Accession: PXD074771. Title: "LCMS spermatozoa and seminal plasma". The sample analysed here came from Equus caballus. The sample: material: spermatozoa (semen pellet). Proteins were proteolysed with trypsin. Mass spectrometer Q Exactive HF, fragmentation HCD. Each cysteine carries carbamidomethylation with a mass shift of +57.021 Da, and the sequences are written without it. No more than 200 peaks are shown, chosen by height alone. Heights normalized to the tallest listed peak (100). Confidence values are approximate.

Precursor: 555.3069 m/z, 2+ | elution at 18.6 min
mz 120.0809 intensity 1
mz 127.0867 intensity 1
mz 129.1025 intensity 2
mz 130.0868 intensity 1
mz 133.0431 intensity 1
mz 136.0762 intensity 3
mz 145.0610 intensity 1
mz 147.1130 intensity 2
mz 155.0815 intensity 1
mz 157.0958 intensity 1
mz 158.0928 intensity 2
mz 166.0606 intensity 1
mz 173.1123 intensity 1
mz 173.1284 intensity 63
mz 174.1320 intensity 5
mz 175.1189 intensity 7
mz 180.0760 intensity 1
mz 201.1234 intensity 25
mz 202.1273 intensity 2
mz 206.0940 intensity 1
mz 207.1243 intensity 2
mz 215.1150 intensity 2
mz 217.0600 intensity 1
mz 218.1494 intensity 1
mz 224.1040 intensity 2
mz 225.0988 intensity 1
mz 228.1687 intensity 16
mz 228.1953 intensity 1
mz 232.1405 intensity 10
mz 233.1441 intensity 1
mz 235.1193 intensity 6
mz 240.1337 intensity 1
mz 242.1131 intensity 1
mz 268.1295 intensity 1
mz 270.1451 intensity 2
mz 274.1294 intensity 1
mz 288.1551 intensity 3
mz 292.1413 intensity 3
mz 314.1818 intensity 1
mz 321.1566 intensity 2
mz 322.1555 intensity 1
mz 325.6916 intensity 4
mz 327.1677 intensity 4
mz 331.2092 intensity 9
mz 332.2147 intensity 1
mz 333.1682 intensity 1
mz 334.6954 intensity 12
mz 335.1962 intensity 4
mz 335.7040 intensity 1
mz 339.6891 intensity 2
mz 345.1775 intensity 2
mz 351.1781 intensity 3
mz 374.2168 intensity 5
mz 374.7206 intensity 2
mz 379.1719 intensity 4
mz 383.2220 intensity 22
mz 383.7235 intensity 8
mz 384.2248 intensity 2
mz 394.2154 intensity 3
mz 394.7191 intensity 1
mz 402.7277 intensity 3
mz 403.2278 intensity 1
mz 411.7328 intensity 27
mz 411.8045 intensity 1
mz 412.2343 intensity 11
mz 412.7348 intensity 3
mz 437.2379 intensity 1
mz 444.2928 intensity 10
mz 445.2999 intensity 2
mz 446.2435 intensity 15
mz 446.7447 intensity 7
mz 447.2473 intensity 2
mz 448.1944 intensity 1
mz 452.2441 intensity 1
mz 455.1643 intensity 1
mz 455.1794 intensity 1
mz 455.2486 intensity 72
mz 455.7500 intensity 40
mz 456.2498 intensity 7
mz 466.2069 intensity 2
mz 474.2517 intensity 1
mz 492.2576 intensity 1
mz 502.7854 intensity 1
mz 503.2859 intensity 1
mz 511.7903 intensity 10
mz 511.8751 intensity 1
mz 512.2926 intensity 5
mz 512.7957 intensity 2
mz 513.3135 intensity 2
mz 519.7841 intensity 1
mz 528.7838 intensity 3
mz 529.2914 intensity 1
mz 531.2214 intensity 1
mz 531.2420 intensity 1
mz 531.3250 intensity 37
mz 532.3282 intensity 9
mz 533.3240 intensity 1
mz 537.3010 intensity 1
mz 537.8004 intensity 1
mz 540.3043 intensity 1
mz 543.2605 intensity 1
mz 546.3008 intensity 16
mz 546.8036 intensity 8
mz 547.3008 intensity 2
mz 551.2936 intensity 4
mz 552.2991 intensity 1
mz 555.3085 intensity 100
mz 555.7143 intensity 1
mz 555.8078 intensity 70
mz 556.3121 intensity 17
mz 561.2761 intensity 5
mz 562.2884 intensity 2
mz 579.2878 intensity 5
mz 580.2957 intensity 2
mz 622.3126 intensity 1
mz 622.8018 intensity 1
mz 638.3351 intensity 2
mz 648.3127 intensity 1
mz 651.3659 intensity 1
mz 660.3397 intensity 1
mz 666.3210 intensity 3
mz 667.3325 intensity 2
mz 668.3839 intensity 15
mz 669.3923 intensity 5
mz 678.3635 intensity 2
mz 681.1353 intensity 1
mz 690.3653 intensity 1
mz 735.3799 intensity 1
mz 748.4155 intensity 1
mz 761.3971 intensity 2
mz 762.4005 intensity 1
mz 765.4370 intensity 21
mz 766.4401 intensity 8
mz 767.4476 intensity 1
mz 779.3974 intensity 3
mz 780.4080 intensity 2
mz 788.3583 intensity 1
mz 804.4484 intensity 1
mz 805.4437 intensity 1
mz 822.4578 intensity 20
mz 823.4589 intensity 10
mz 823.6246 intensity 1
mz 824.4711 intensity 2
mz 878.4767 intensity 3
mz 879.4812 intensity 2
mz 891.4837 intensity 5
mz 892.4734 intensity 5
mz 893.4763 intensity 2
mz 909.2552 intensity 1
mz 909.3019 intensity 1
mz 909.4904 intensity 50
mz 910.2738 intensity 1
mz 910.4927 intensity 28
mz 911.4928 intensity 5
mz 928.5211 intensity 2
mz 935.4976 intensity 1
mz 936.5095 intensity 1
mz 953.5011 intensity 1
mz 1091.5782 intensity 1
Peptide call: SLSGPHSIVGR
Conf.: 99%
Modified residues: none
Formula: C47H80N16O15
Calculated mass: 1108.5989 Da
Precursor mass error: +0.3 ppm
Matched intensity: 90%
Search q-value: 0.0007
Source protein: Superoxide dismutase [Cu-Zn] (SOD3, A0A9L0SUY6)
Position in protein: 222-232
Organism: Equus caballus
Observed mass: 1108.599 Da
Termini: one end was not made by the enzyme
Stretches of unproven order: none
Labelled peaks: 175.1189 is y1; 232.1405 is y2; 331.2092 is y3; 444.2928 is y4; 531.3250 is y5; 668.3839 is y6; 334.6954 is y6++; 765.4370 is y7; 383.2220 is y7++; 822.4578 is y8; 411.7328 is y8++; 909.4904 is y9; 455.2486 is y9++; 511.7903 is y10++; 201.1234 is b2; 288.1551 is b3; 345.1775 is b4; 579.2878 is b6; 666.3210 is b7; 779.3974 is b8; 878.4767 is b9; 935.4976 is b10; 158.0928 is y1-NH3; 215.1150 is y2-NH3; 314.1818 is y3-NH3; 513.3135 is y5-H2O; 325.6916 is y6-H2O++; 748.4155 is y7-NH3; 374.2168 is y7-H2O++; 804.4484 is y8-H2O; 402.7277 is y8-H2O++; 891.4837 is y9-H2O; 446.2435 is y9-H2O++; 502.7854 is y10-H2O++; 270.1451 is b3-H2O; 327.1677 is b4-H2O; 561.2761 is b6-H2O; 648.3127 is b7-H2O; 761.3971 is b8-H2O; 173.1284 is a2; 551.2936 is a6; 546.3008 is prec-H2O++; 555.3085 is prec++; 127.0867 is int. GP-CO; 129.1025 is int. VG-CO; 145.0610 is int. SG; 155.0815 is int. GP; 157.0958 is int. VG; 207.1243 is int. PH-CO; 224.1040 is int. SGP-H2O; 225.0988 is int. HS; 235.1193 is int. PH; 242.1131 is int. SGP; 292.1413 is int. GPH; 379.1719 is int. SGPH; 174.1320 is a2 isotope; 202.1273 is b2 isotope; 233.1441 is y2 isotope; 332.2147 is y3 isotope; 335.1962 is y6++ isotope; 374.7206 is y7-H2O++ isotope; 383.7235 is y7++ isotope; 384.2248 is y7++ 2nd isotope; 403.2278 is y8-H2O++ isotope; 412.2343 is y8++ isotope; 412.7348 is y8++ 2nd isotope; 445.2999 is y4 isotope; 446.7447 is y9-H2O++ isotope; 447.2473 is y9-H2O++ 2nd isotope; 455.7500 is y9++ isotope; 456.2498 is y9++ 2nd isotope; 503.2859 is y10-H2O++ isotope; 512.2926 is y10++ isotope; 512.7957 is y10++ 2nd isotope; 532.3282 is y5 isotope; 546.8036 is prec-H2O++ isotope; 547.3008 is prec-H2O++ 2nd isotope; 552.2991 is a6 isotope; 555.8078 is prec++ isotope; 556.3121 is prec++ 2nd isotope; 580.2957 is b6 isotope; 669.3923 is y6 isotope; 762.4005 is b8-H2O isotope; 766.4401 is y7 isotope; 767.4476 is y7 2nd isotope; 823.4589 is y8 isotope; 879.4812 is b9 isotope; 910.4927 is y9 isotope; 911.4928 is y9 2nd isotope